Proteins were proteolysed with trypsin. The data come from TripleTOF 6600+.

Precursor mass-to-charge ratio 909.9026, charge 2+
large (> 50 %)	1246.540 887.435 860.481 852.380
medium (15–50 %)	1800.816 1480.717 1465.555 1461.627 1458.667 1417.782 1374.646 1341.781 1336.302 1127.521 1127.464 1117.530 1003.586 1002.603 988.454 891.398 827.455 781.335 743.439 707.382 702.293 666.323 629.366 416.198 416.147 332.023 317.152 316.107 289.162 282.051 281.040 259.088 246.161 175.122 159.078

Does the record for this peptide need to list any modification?
No modifications to list.

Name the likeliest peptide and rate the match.
DAEEKEEDDEAAQIAR [99%]

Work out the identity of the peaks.
175.12  y1
246.16  y2
629.37  y6
988.45  y9
1117.53  y10
1246.54  y11
1374.65  y12
852.38  y15++
702.29  b6
159.08  a2

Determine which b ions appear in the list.
b6.

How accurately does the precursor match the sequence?
Using the theoretical m/z of 909.9030, one obtains an error of -0.5 ppm.

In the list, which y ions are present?
y1, y2, y6, y9, y10, y11, y12 and y15.

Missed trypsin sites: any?
1, after K5.